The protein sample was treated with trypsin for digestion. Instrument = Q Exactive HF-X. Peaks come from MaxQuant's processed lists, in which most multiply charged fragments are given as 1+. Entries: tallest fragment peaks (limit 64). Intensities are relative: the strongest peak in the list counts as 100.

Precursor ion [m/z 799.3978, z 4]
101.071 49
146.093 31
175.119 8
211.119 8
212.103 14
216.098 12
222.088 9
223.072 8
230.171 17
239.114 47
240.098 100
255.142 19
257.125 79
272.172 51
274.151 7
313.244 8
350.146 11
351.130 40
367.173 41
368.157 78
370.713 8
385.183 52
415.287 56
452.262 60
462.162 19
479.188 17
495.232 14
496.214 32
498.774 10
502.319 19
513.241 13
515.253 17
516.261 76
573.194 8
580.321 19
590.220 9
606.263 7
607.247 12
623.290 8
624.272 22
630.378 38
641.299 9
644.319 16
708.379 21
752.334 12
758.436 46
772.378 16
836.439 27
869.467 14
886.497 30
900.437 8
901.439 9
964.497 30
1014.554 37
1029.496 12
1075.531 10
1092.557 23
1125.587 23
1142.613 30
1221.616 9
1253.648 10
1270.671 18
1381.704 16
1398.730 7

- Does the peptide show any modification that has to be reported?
  Yes, record a TMT 6/10/11-plex tag on K2 and oxidation on M22.

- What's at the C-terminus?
  R = arginine.

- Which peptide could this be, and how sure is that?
  GK(+229.16)SQQQQQQQQQQQQQQQQQPM(+15.99)PR (confidence 0.95) or GK(+229.16)SQQQQQQQQQQQQQQQQQP(+15.99)MPR (confidence 0.05)
Positional isomers that this scan does not fully resolve.

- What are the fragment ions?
  y_1 175.119
y_2 272.172
y_4 516.261
y_5 644.319
y_6 772.378
y_7 900.437
b_2 415.287
b_3 502.319
b_4 630.378
b_5 758.436
b_6 886.497
b_7 1014.554
b_8 1142.613
b_9 1270.671
b_10 1398.730
y_2-NH3 255.142
y_4-CH4SO 452.262
y_5-CH4SO 580.321
y_6-CH4SO 708.379
y_7-CH4SO 836.439
y_8-CH4SO 964.497
y_9-CH4SO 1092.557
b_5-H2O²⁺ 370.713
b_6-NH3 869.467
b_7-H2O²⁺ 498.774
b_8-NH3 1125.587
b_9-NH3 1253.648
b_10-NH3 1381.704
b_16-NH3²⁺ 1075.531
int QQQ 385.183
int QQQQ 513.241
imm(Q) 101.071
intact tag 230.171

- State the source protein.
  Nuclear receptor corepressor 2 (NCOR2, Q9Y618), residues 491 to 514.